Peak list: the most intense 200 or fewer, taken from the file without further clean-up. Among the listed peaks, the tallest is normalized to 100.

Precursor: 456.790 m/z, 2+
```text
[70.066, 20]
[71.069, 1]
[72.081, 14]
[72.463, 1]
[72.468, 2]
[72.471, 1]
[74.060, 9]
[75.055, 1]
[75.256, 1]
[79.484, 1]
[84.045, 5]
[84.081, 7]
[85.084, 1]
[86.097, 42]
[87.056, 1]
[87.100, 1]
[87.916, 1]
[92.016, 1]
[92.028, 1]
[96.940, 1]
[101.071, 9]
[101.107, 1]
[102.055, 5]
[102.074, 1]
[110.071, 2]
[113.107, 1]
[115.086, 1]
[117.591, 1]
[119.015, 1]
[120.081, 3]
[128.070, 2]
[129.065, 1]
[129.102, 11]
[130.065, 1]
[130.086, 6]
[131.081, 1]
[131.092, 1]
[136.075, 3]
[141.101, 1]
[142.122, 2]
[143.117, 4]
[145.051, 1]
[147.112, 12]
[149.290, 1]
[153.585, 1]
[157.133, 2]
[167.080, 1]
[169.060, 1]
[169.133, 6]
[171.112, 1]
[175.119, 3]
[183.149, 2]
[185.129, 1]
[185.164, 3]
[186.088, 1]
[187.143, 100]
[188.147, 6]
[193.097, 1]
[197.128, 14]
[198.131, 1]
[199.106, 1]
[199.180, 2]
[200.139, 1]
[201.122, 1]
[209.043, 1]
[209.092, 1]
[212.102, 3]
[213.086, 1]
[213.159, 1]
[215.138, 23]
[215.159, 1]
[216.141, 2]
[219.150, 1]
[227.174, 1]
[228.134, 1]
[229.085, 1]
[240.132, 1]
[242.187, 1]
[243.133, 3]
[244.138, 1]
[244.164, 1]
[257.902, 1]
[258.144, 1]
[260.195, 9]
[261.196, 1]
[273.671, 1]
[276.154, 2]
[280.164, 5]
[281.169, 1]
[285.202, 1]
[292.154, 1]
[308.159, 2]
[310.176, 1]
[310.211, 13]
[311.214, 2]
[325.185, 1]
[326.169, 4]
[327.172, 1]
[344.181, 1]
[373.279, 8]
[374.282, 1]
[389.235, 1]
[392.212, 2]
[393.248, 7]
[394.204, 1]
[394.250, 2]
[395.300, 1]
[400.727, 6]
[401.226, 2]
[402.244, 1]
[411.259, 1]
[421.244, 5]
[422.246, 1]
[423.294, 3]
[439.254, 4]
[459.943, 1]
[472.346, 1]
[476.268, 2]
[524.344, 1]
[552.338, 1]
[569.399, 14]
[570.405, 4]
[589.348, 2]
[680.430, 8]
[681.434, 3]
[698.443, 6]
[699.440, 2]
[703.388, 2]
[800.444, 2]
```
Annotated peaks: 70.07 (imm P), 71.07 (imm P 13C), 72.08 (imm V), 74.06 (a(1)), 84.05 (imm E-H2O), 84.08 (imm K-NH3), 85.08 (imm K-NH3 13C), 86.10 (imm L/I), 87.10 (imm L/I 13C), 101.11 (imm K), 102.06 (imm E), 129.10 (y(1)-H2O), 130.09 (y(1)-NH3), 147.11 (y(1)), 185.16 (int(VI-CO)), 187.14 (a(2)), 188.15 (a(2) 13C), 197.13 (b(2)-H2O), 198.13 (b(2)-H2O 13C), 199.18 (int(IL-CO)), 213.16 (int(VI)), 215.14 (b(2)), 216.14 (b(2) 13C), 227.17 (int(IL)), 242.19 (y(2)-H2O), 243.13 (int(LE)), 244.14 (int(LE) 13C), 260.20 (y(2)), 261.20 (y(2) 13C), 285.20 (y(5)^2), 310.21 (int(PVI)), 311.21 (int(PVI) 13C), 326.17 (b(3)-H2O), 327.17 (b(3)-H2O 13C), 344.18 (b(3)), 373.28 (y(3)), 374.28 (y(3) 13C), 423.29 (int(PVIL)), 439.25 (int(LEPV)), 472.35 (y(4)), 569.40 (y(5)), 570.41 (y(5) 13C), 680.43 (y(6)-H2O), 681.43 (y(6)-H2O 13C), 698.44 (y(6))
Best candidate: TLEPVILK (confidence 0.99)
Chemical formula: C43H77N9O12 | Monoisotopic mass: 911.5692 Da | Share of listed intensity explained: 74% | Bonds covered: 6 of 7 | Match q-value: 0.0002 | Taxon: Nitrospira moscoviensis | Observed mass: 911.565 Da | Stretches of unproven order: T1-L2
Apparently also in the isolation window: LPNISLEK, charge 2, m/z 457.27; its peaks: 276.15 (y(2)), 325.19 (b(3)), 389.24 (y(3)), 476.27 (y(4)), 589.35 (y(5)), 800.44 (y(7))

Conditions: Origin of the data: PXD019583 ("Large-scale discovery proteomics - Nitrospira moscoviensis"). In terms of species, the sample is from Nitrospira moscoviensis. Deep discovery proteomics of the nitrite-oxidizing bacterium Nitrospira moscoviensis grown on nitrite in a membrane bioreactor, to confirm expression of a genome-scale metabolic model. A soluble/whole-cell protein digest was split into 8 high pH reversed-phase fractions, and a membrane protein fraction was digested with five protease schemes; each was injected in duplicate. Digestion: trypsin. Instrument: Q Exactive.